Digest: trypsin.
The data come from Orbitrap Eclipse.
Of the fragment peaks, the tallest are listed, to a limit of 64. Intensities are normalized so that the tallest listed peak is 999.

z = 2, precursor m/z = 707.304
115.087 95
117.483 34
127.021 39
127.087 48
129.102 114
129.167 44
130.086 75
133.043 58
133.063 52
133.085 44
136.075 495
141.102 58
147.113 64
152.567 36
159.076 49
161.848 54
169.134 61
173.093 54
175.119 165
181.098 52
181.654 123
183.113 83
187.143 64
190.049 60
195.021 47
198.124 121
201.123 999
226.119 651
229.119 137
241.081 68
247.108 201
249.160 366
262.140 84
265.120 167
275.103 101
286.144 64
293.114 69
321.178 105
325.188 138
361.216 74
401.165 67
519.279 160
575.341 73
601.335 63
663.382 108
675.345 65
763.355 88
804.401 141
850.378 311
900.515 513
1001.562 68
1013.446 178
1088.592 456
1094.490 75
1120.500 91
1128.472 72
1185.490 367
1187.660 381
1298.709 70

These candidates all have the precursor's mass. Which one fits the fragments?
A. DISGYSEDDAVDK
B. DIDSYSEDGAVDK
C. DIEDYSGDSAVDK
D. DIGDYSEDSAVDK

Choice D, DIGDYSEDSAVDK.

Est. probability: 99%
Identified fragments: y(1) = 147.113, y(2) = 262.140, y(5) = 519.279, y(7) = 763.355, y(8) = 850.378, y(9) = 1013.446, y(10) = 1128.472, y(11) = 1185.490, b(2) = 229.119, b(3) = 286.144, b(4) = 401.165, y(1)-H2O = 129.102, y(1)-NH3 = 130.086, a(2) = 201.123, imm. Y = 136.075